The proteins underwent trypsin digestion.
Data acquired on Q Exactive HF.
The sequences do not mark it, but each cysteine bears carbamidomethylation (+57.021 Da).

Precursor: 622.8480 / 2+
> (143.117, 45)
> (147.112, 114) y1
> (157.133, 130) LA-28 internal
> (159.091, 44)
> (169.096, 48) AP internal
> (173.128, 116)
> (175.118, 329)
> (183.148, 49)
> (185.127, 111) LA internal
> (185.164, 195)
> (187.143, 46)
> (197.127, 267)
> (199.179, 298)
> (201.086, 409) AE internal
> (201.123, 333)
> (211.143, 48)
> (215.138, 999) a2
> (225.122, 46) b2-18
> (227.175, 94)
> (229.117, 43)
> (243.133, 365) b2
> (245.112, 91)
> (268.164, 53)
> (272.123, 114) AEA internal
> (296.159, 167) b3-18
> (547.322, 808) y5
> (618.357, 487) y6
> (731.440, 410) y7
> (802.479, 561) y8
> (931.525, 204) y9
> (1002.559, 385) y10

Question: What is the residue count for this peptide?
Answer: It has 12 residues.

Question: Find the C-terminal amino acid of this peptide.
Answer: K (lysine).

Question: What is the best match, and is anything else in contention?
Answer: ELAEALAPFGVK (almost certain)

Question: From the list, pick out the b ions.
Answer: b2.